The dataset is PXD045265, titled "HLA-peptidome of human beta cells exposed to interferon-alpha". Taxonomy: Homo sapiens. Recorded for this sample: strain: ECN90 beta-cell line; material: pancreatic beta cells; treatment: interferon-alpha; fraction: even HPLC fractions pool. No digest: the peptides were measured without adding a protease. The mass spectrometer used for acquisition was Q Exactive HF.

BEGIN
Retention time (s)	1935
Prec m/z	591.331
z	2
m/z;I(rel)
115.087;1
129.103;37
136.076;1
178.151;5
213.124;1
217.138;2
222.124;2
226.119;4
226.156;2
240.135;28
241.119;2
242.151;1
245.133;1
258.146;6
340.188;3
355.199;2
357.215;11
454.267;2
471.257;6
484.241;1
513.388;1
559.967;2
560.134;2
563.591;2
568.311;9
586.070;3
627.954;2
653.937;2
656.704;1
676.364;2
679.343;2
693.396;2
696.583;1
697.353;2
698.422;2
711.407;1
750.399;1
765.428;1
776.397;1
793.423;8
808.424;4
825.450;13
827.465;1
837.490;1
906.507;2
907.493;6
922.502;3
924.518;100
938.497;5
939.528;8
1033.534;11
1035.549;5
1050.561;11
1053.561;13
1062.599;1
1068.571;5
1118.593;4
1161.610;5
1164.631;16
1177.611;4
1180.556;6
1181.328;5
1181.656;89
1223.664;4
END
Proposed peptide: KEPEKVNPQI
Estimated confidence: 0.99
Other contenders: nothing close
Formula: C52H88N14O17
Calculated monoisotopic mass: 1180.6452 Da
Share of listed intensity explained: 70%
Cleavages seen: 8 of 9
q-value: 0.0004
Source protein: DNA (cytosine-5)-methyltransferase 1 (DNMT1, P26358)
Location: 302-311
Measured neutral mass: 1180.647 Da
Residues the ladder does not order: K5-V6
Annotated peaks: {"226.119": "int(PQ)", "240.135": "b2-H2O", "241.119": "b2-NH3", "242.151": "y2-H2O", "258.146": "b2", "340.188": "y3-NH3", "355.199": "b3", "357.215": "y3", "454.267": "int(PEKV)", "471.257": "y4", "484.241": "b4", "568.311": "int(PEKVN)", "693.396": "b6-H2O", "698.422": "y6", "711.407": "b6", "808.424": "b7-NH3", "825.450": "b7", "827.465": "y7", "906.507": "y8-H2O", "907.493": "y8-NH3", "922.502": "b8", "924.518": "y8", "1033.534": "b9-NH3", "1035.549": "y9-H2O", "1050.561": "b9", "1053.561": "y9", "1181.656": "precursor"}